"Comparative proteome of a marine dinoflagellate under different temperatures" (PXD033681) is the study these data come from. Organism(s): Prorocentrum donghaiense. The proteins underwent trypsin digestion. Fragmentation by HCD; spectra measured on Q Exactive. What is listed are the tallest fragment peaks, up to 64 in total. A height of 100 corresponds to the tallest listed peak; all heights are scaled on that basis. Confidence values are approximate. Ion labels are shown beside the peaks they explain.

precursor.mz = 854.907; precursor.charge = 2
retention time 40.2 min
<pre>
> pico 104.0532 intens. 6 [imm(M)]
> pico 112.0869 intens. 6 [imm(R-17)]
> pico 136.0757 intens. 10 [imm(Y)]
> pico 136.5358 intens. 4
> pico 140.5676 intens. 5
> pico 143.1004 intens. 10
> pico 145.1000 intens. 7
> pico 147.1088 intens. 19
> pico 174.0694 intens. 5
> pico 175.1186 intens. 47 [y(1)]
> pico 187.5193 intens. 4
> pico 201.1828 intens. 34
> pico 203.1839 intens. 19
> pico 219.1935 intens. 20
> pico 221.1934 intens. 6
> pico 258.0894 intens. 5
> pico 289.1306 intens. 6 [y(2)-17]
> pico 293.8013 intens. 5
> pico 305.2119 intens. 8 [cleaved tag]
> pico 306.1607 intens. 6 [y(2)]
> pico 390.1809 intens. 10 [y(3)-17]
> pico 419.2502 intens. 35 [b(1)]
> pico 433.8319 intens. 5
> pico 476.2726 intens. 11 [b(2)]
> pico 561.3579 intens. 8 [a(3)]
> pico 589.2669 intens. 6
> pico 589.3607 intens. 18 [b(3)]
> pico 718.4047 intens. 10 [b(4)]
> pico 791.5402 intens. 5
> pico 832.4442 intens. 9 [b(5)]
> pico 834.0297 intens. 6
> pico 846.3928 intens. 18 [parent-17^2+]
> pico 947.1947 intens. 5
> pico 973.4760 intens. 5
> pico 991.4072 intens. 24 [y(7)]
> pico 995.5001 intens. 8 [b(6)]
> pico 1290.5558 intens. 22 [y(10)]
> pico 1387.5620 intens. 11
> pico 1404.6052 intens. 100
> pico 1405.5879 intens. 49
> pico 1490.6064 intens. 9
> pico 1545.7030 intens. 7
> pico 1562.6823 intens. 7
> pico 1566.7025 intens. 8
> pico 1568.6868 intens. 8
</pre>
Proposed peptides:
1) [+304.2054]-NGLENYC[+57.0215]FTMR - very high, 99%
Explained intensity: 41%; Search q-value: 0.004; Observed mass: 1707.799 Da